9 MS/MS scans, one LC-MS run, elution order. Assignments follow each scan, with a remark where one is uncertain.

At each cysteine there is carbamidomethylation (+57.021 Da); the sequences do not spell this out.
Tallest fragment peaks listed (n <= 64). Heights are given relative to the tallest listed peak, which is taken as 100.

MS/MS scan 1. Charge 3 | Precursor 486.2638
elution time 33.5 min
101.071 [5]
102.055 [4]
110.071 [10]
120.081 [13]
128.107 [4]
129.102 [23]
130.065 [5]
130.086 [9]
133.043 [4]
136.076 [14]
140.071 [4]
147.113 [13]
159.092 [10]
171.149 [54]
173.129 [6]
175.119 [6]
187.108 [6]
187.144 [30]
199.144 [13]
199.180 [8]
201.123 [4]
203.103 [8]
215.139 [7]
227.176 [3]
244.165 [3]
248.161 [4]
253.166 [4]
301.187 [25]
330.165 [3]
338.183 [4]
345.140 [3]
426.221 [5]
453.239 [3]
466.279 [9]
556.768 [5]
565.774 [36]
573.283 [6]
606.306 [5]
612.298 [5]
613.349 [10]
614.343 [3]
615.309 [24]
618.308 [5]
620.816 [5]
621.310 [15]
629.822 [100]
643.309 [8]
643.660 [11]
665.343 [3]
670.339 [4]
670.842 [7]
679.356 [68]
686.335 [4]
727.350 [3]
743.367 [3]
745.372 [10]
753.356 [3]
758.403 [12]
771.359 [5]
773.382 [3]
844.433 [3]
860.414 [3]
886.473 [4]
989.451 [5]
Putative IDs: {"VVLRESCFYRK": "very high, 99%"}
Peak labels:
101.071 [5] unknown
102.055 [4] E immonium
110.071 [10] unknown
120.081 [13] F immonium
128.107 [4] unknown
129.102 [23] y1-H2O
130.065 [5] unknown
130.086 [9] y1-NH3
133.043 [4] C(cam) immonium
136.076 [14] Y immonium
140.071 [4] unknown
147.113 [13] y1
159.092 [10] unknown
171.149 [54] a2
173.129 [6] unknown
175.119 [6] unknown
187.108 [6] unknown
187.144 [30] unknown
199.144 [13] b2
199.180 [8] unknown
201.123 [4] unknown
203.103 [8] unknown
215.139 [7] unknown
227.176 [3] unknown
244.165 [3] unknown
248.161 [4] unknown
253.166 [4] unknown
301.187 [25] unknown
330.165 [3] unknown
338.183 [4] unknown
345.140 [3] unknown
426.221 [5] unknown
453.239 [3] y10+++
466.279 [9] y3
556.768 [5] unknown
565.774 [36] unknown
573.283 [6] y8++
606.306 [5] unknown
612.298 [5] unknown
613.349 [10] y4
614.343 [3] unknown
615.309 [24] unknown
618.308 [5] unknown
620.816 [5] y9-H2O++
621.310 [15] y9-NH3++
629.822 [100] y9++
643.309 [8] unknown
643.660 [11] unknown
665.343 [3] unknown
670.339 [4] unknown
670.842 [7] y10-NH3++
679.356 [68] y10++
686.335 [4] unknown
727.350 [3] unknown
743.367 [3] unknown
745.372 [10] unknown
753.356 [3] unknown
758.403 [12] unknown
771.359 [5] unknown
773.382 [3] y5
844.433 [3] b7
860.414 [3] y6
886.473 [4] unknown
989.451 [5] y7

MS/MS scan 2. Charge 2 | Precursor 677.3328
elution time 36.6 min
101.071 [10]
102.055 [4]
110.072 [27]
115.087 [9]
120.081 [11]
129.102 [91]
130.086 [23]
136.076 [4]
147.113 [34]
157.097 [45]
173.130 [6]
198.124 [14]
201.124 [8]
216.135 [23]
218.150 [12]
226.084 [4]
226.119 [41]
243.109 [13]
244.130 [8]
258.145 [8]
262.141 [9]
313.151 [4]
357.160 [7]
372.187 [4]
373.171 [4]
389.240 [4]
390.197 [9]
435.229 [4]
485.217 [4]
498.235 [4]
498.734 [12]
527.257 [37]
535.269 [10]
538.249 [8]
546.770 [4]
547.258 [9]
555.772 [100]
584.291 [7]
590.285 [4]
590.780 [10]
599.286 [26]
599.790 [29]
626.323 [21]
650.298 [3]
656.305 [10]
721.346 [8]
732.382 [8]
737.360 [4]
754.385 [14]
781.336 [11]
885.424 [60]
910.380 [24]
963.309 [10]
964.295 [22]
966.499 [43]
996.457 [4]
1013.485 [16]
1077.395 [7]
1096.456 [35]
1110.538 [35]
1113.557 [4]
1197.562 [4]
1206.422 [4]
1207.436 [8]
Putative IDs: {"[+43.0058]-LSPQMQVHQDK": "very high, 99%"}
Peak labels:
101.071 [10] Q immonium
102.055 [4] unknown
110.072 [27] H immonium
115.087 [9] unknown
120.081 [11] unknown
129.102 [91] a1
130.086 [23] y1-NH3
136.076 [4] unknown
147.113 [34] y1
157.097 [45] b1
173.130 [6] unknown
198.124 [14] unknown
201.124 [8] unknown
216.135 [23] a2
218.150 [12] unknown
226.084 [4] unknown
226.119 [41] b2-H2O
243.109 [13] unknown
244.130 [8] b2
258.145 [8] unknown
262.141 [9] y2
313.151 [4] int. SPQ
357.160 [7] int. PQM
372.187 [4] y3-H2O
373.171 [4] y3-NH3
389.240 [4] unknown
390.197 [9] y3
435.229 [4] unknown
485.217 [4] int. PQMQ
498.235 [4] y8-H2O++
498.734 [12] y8-NH3++
527.257 [37] y4
535.269 [10] unknown
538.249 [8] b9-NH3++
546.770 [4] b9++
547.258 [9] y9-NH3++
555.772 [100] y9++
584.291 [7] unknown
590.285 [4] y10-H2O++
590.780 [10] y10-NH3++
599.286 [26] y10++
599.790 [29] y10++ isotope
626.323 [21] y5
650.298 [3] unknown
656.305 [10] unknown
721.346 [8] int. PQMQVH
732.382 [8] unknown
737.360 [4] y6-NH3
754.385 [14] y6
781.336 [11] unknown
885.424 [60] y7
910.380 [24] unknown
963.309 [10] unknown
964.295 [22] unknown
966.499 [43] unknown
996.457 [4] y8-NH3
1013.485 [16] y8
1077.395 [7] unknown
1096.456 [35] unknown
1110.538 [35] y9
1113.557 [4] unknown
1197.562 [4] y10
1206.422 [4] unknown
1207.436 [8] unknown

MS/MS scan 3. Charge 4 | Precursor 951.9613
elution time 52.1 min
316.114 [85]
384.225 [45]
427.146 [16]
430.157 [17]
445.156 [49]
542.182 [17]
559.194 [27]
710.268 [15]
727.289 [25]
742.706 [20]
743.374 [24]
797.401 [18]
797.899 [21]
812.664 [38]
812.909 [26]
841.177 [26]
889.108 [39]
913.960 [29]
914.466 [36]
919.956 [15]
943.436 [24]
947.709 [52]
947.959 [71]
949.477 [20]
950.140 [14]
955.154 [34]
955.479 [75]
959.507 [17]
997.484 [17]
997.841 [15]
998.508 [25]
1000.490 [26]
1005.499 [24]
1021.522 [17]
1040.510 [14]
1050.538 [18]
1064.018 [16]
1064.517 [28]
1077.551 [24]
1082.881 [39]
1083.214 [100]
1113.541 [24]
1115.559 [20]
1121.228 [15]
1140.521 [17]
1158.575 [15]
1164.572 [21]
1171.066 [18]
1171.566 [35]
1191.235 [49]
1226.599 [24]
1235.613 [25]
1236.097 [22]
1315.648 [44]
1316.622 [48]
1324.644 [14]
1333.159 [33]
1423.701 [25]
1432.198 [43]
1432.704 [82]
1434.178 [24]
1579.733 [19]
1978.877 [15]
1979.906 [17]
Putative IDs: {"[+42.0106]-SGEENPASKPTPVQDVQGDGRWMSLHHRFVADSK": "high, 90%"}
Peak labels:
316.114 [85] b3
384.225 [45] int. PASK
427.146 [16] b4-H2O
430.157 [17] int. GEEN
445.156 [49] b4
542.182 [17] unknown
559.194 [27] b5
710.268 [15] b7-NH3
727.289 [25] b7
742.706 [20] y19+++
743.374 [24] unknown
797.401 [18] unknown
797.899 [21] unknown
812.664 [38] unknown
812.909 [26] unknown
841.177 [26] unknown
889.108 [39] y23+++
913.960 [29] y15++
914.466 [36] y15++ isotope
919.956 [15] unknown
943.436 [24] unknown
947.709 [52] precursor-NH3++++
947.959 [71] precursor-NH3++++ isotope
949.477 [20] unknown
950.140 [14] unknown
955.154 [34] unknown
955.479 [75] unknown
959.507 [17] y8
997.484 [17] unknown
997.841 [15] y26+++
998.508 [25] unknown
1000.490 [26] unknown
1005.499 [24] unknown
1021.522 [17] unknown
1040.510 [14] unknown
1050.538 [18] y28+++
1064.018 [16] y18++
1064.517 [28] y18++ isotope
1077.551 [24] unknown
1082.881 [39] y29+++
1083.214 [100] y29+++ isotope
1113.541 [24] unknown
1115.559 [20] unknown
1121.228 [15] unknown
1140.521 [17] b11
1158.575 [15] unknown
1164.572 [21] unknown
1171.066 [18] y20++
1171.566 [35] y20++ isotope
1191.235 [49] b32+++
1226.599 [24] unknown
1235.613 [25] unknown
1236.097 [22] unknown
1315.648 [44] unknown
1316.622 [48] unknown
1324.644 [14] y23-NH3++
1333.159 [33] y23++
1423.701 [25] y25-NH3++
1432.198 [43] y25++
1432.704 [82] y25++ isotope
1434.178 [24] unknown
1579.733 [19] b15
1978.877 [15] unknown
1979.906 [17] unknown

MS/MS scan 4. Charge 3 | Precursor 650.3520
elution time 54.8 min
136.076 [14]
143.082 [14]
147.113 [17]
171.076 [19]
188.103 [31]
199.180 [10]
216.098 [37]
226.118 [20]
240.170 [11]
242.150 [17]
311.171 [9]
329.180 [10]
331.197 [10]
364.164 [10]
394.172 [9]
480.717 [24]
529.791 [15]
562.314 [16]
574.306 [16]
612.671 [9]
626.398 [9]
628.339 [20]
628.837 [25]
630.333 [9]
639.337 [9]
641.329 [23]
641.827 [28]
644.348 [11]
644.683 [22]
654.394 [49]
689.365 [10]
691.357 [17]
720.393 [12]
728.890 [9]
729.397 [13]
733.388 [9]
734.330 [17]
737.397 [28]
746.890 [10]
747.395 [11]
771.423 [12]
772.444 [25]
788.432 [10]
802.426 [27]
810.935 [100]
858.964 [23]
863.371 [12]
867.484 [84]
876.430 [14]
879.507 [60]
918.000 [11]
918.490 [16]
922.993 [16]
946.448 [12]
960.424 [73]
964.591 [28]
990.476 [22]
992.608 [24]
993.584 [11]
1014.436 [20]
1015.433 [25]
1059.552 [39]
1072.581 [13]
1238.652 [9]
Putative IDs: {"NTLFTRILNGQEQRMK": "very high, 99%"}
Peak labels:
136.076 [14] unknown
143.082 [14] unknown
147.113 [17] y1
171.076 [19] unknown
188.103 [31] a2
199.180 [10] unknown
216.098 [37] b2
226.118 [20] unknown
240.170 [11] unknown
242.150 [17] unknown
311.171 [9] b3-H2O
329.180 [10] b3
331.197 [10] unknown
364.164 [10] unknown
394.172 [9] unknown
480.717 [24] unknown
529.791 [15] unknown
562.314 [16] y4
574.306 [16] unknown
612.671 [9] unknown
626.398 [9] unknown
628.339 [20] unknown
628.837 [25] unknown
630.333 [9] unknown
639.337 [9] unknown
641.329 [23] unknown
641.827 [28] unknown
644.348 [11] precursor-H2O+++
644.683 [22] precursor-NH3+++
654.394 [49] unknown
689.365 [10] unknown
691.357 [17] y5
720.393 [12] unknown
728.890 [9] y12-NH3++
729.397 [13] y12-NH3++ isotope
733.388 [9] b6
734.330 [17] unknown
737.397 [28] y12++
746.890 [10] unknown
747.395 [11] unknown
771.423 [12] unknown
772.444 [25] unknown
788.432 [10] unknown
802.426 [27] y13-NH3++
810.935 [100] y13++
858.964 [23] y14-NH3++
863.371 [12] unknown
867.484 [84] y14++
876.430 [14] y7
879.507 [60] unknown
918.000 [11] y15++
918.490 [16] unknown
922.993 [16] unknown
946.448 [12] unknown
960.424 [73] unknown
964.591 [28] unknown
990.476 [22] y8
992.608 [24] unknown
993.584 [11] unknown
1014.436 [20] unknown
1015.433 [25] unknown
1059.552 [39] unknown
1072.581 [13] unknown
1238.652 [9] unknown

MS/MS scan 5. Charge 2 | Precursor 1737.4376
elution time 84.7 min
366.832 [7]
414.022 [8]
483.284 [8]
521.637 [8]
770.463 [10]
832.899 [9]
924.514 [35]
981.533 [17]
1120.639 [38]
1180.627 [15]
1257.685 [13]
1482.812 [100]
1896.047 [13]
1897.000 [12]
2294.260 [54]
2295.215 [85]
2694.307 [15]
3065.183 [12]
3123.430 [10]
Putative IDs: {"AQVQALGLAEAQPMAVVQSVPGAHPVPVYAFSIK": "low, 60%", "something unlisted": "low, 40%"}
Peak labels:
366.832 [7] unknown
414.022 [8] unknown
483.284 [8] unknown
521.637 [8] unknown
770.463 [10] unknown
832.899 [9] unknown
924.514 [35] y8
981.533 [17] b10
1120.639 [38] y10
1180.627 [15] b12
1257.685 [13] y11
1482.812 [100] y14
1896.047 [13] y18
1897.000 [12] unknown
2294.260 [54] y22
2295.215 [85] unknown
2694.307 [15] unknown
3065.183 [12] unknown
3123.430 [10] unknown

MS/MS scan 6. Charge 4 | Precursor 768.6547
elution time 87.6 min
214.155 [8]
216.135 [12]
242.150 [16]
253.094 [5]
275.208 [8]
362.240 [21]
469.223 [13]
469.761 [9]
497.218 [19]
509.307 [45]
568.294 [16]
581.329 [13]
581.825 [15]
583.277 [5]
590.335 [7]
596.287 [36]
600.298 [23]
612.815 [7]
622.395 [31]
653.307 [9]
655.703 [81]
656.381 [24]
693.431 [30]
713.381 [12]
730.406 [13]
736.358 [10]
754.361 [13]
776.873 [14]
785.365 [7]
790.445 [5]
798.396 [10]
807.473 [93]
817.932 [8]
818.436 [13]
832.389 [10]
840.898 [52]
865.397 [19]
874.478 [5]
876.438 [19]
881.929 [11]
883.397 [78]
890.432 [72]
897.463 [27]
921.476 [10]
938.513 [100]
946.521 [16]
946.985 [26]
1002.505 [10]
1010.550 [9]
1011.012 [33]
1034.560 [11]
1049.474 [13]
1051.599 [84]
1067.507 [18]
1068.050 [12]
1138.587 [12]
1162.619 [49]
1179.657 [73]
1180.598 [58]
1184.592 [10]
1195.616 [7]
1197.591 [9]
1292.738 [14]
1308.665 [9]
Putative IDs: {"LMDHVGTEPSIKEDQVIQLMNAIFSKK": "very high, 99%"}
Peak labels:
214.155 [8] int. IQ-CO
216.135 [12] int. SK
242.150 [16] int. IQ
253.094 [5] int. DH
275.208 [8] y2
362.240 [21] y3
469.223 [13] a4
469.761 [9] y8++
497.218 [19] b4
509.307 [45] y4
568.294 [16] a5
581.329 [13] y10-H2O++
581.825 [15] y10-NH3++
583.277 [5] unknown
590.335 [7] y10++
596.287 [36] b5
600.298 [23] unknown
612.815 [7] unknown
622.395 [31] y5
653.307 [9] b6
655.703 [81] unknown
656.381 [24] unknown
693.431 [30] y6
713.381 [12] unknown
730.406 [13] y19+++
736.358 [10] unknown
754.361 [13] b7
776.873 [14] b14++
785.365 [7] unknown
790.445 [5] y7-NH3
798.396 [10] unknown
807.473 [93] y7
817.932 [8] unknown
818.436 [13] unknown
832.389 [10] b15-NH3++
840.898 [52] b15++
865.397 [19] b8-H2O
874.478 [5] unknown
876.438 [19] unknown
881.929 [11] b16-NH3++
883.397 [78] b8
890.432 [72] b16++
897.463 [27] unknown
921.476 [10] y8-NH3
938.513 [100] y8
946.521 [16] y16++
946.985 [26] b17++
1002.505 [10] unknown
1010.550 [9] unknown
1011.012 [33] b18++
1034.560 [11] y9-NH3
1049.474 [13] b10-H2O
1051.599 [84] y9
1067.507 [18] unknown
1068.050 [12] unknown
1138.587 [12] unknown
1162.619 [49] y10-NH3
1179.657 [73] y10
1180.598 [58] unknown
1184.592 [10] unknown
1195.616 [7] unknown
1197.591 [9] unknown
1292.738 [14] y11
1308.665 [9] b12

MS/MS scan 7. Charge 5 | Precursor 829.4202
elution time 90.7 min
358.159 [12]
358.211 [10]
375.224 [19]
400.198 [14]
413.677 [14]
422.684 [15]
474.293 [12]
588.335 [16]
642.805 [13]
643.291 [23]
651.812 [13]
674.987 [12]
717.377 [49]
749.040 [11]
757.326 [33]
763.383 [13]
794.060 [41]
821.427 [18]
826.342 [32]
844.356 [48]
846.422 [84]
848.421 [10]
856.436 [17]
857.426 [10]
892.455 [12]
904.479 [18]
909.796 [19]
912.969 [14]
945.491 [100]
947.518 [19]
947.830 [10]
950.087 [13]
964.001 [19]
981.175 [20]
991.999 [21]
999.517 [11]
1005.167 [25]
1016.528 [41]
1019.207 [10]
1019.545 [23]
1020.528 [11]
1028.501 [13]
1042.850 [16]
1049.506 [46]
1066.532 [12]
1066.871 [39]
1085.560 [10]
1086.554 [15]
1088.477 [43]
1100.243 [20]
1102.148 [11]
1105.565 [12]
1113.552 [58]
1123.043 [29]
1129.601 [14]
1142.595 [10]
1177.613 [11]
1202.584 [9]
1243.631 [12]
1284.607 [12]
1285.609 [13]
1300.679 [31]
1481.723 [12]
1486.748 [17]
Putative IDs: {"VHYENNSPFLTITSMTRVIEVSHWGNIAVEENVDLK selected as M+1": "high, 90%"}
Peak labels:
358.159 [12] int. VEE
358.211 [10] int. PFL
375.224 [19] y3
400.198 [14] b3
413.677 [14] b7-H2O++
422.684 [15] b7++
474.293 [12] y4
588.335 [16] y5
642.805 [13] b11-H2O++
643.291 [23] b5
651.812 [13] b11++
674.987 [12] unknown
717.377 [49] y6
749.040 [11] unknown
757.326 [33] b6
763.383 [13] unknown
794.060 [41] unknown
821.427 [18] unknown
826.342 [32] b7-H2O
844.356 [48] b7
846.422 [84] y7
848.421 [10] unknown
856.436 [17] unknown
857.426 [10] unknown
892.455 [12] unknown
904.479 [18] unknown
909.796 [19] y24+++
912.969 [14] unknown
945.491 [100] y8
947.518 [19] unknown
947.830 [10] unknown
950.087 [13] unknown
964.001 [19] unknown
981.175 [20] y26+++
991.999 [21] unknown
999.517 [11] unknown
1005.167 [25] b26+++
1016.528 [41] y9
1019.207 [10] unknown
1019.545 [23] unknown
1020.528 [11] unknown
1028.501 [13] unknown
1042.850 [16] b27+++
1049.506 [46] unknown
1066.532 [12] b28+++
1066.871 [39] b28+++ isotope
1085.560 [10] unknown
1086.554 [15] unknown
1088.477 [43] b9
1100.243 [20] y29+++
1102.148 [11] unknown
1105.565 [12] unknown
1113.552 [58] unknown
1123.043 [29] unknown
1129.601 [14] y10
1142.595 [10] unknown
1177.613 [11] unknown
1202.584 [9] unknown
1243.631 [12] unknown
1284.607 [12] b11-H2O
1285.609 [13] b11-H2O isotope
1300.679 [31] y12
1481.723 [12] unknown
1486.748 [17] y13

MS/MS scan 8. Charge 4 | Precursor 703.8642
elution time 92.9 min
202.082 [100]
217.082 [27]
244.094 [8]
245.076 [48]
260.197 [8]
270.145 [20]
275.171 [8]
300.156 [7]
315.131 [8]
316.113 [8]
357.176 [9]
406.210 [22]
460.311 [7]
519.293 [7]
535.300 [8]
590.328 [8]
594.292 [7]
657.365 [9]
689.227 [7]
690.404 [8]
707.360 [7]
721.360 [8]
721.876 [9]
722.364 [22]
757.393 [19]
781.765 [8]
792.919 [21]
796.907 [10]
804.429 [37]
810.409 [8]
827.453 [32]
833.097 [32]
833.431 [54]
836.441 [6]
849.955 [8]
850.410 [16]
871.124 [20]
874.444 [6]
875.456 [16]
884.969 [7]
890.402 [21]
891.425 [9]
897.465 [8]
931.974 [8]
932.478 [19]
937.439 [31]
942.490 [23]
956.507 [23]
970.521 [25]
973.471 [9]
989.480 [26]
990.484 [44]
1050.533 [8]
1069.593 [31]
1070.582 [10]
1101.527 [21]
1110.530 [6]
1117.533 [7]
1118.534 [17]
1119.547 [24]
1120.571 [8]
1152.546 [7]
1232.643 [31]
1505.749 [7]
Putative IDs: {"SNISNDQLHALLCIYLEHTESILK selected as M+1": "high, 85%", "something unlisted": "very low, 15%"}
Peak labels:
202.082 [100] b2
217.082 [27] unknown
244.094 [8] unknown
245.076 [48] unknown
260.197 [8] y2
270.145 [20] unknown
275.171 [8] unknown
300.156 [7] unknown
315.131 [8] unknown
316.113 [8] unknown
357.176 [9] int. DQL
406.210 [22] unknown
460.311 [7] y4
519.293 [7] unknown
535.300 [8] y9++
590.328 [8] unknown
594.292 [7] unknown
657.365 [9] unknown
689.227 [7] unknown
690.404 [8] y6
707.360 [7] unknown
721.360 [8] unknown
721.876 [9] unknown
722.364 [22] unknown
757.393 [19] unknown
781.765 [8] unknown
792.919 [21] unknown
796.907 [10] unknown
804.429 [37] unknown
810.409 [8] unknown
827.453 [32] y7
833.097 [32] y21+++
833.431 [54] y21+++ isotope
836.441 [6] unknown
849.955 [8] unknown
850.410 [16] unknown
871.124 [20] unknown
874.444 [6] unknown
875.456 [16] unknown
884.969 [7] unknown
890.402 [21] unknown
891.425 [9] unknown
897.465 [8] unknown
931.974 [8] unknown
932.478 [19] unknown
937.439 [31] unknown
942.490 [23] unknown
956.507 [23] y8
970.521 [25] y16++
973.471 [9] unknown
989.480 [26] unknown
990.484 [44] unknown
1050.533 [8] unknown
1069.593 [31] y9
1070.582 [10] unknown
1101.527 [21] unknown
1110.530 [6] unknown
1117.533 [7] unknown
1118.534 [17] unknown
1119.547 [24] unknown
1120.571 [8] unknown
1152.546 [7] unknown
1232.643 [31] y10
1505.749 [7] y12
Probable co-eluting peptide: DEATVRM[+15.9949]AVQDAVDALMQK (3+, m/z 703.01): b2 245.076, y2 275.171, b3 316.113, y3 406.210, y4 519.293, y7 804.429, b8 890.402, b10 1117.533

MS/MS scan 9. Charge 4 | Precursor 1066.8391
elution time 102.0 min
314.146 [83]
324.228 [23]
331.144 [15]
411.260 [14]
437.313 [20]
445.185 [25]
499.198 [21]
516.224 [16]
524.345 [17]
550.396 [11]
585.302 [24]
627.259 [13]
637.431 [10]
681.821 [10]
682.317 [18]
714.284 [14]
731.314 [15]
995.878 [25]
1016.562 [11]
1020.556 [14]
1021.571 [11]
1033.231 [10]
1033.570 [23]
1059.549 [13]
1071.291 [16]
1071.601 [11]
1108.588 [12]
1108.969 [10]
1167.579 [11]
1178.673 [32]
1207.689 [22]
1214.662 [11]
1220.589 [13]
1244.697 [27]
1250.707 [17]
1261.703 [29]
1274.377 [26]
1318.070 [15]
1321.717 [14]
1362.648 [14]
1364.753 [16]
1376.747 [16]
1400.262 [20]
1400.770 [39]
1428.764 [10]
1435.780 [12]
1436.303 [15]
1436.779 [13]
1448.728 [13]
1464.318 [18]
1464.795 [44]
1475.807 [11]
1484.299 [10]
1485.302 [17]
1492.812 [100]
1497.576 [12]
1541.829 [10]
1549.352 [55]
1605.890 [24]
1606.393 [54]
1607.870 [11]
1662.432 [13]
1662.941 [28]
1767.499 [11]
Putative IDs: {"NAQMAQSPILLLGGAASTLLQNRGALQAVDQLSLFRPLCK": "high, 90%"}
Peak labels:
314.146 [83] b3
324.228 [23] int. PIL
331.144 [15] int. AQM
411.260 [14] int. SPIL
437.313 [20] int. PILL
445.185 [25] b4
499.198 [21] b5-NH3
516.224 [16] b5
524.345 [17] unknown
550.396 [11] int. PILLL
585.302 [24] unknown
627.259 [13] b6-NH3
637.431 [10] unknown
681.821 [10] unknown
682.317 [18] unknown
714.284 [14] b7-NH3
731.314 [15] b7
995.878 [25] unknown
1016.562 [11] unknown
1020.556 [14] y8
1021.571 [11] unknown
1033.231 [10] y29+++
1033.570 [23] y29+++ isotope
1059.549 [13] unknown
1071.291 [16] unknown
1071.601 [11] unknown
1108.588 [12] unknown
1108.969 [10] unknown
1167.579 [11] unknown
1178.673 [32] y33+++
1207.689 [22] y34+++
1214.662 [11] unknown
1220.589 [13] unknown
1244.697 [27] y10-NH3
1250.707 [17] unknown
1261.703 [29] y10
1274.377 [26] unknown
1318.070 [15] unknown
1321.717 [14] unknown
1362.648 [14] unknown
1364.753 [16] y24++
1376.747 [16] y11
1400.262 [20] y25++
1400.770 [39] y25++ isotope
1428.764 [10] unknown
1435.780 [12] y26++
1436.303 [15] unknown
1436.779 [13] unknown
1448.728 [13] unknown
1464.318 [18] y27++
1464.795 [44] unknown
1475.807 [11] y12
1484.299 [10] y28-NH3++
1485.302 [17] unknown
1492.812 [100] y28++
1497.576 [12] unknown
1541.829 [10] unknown
1549.352 [55] y29++
1605.890 [24] y30++
1606.393 [54] y30++ isotope
1607.870 [11] unknown
1662.432 [13] y31++
1662.941 [28] y31++ isotope
1767.499 [11] y33++

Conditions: Source species: Homo sapiens. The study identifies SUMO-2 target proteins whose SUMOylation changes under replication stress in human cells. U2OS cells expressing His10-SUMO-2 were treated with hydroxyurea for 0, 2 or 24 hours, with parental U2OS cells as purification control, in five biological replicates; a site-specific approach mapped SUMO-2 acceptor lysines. Sample conditions: strain: U2OS; treatment: hydroxyurea; time: 24 h; extract: His10-SUMO-2 conjugate purification (denaturing). The enzyme used for digestion was trypsin. Precursors were fragmented using HCD.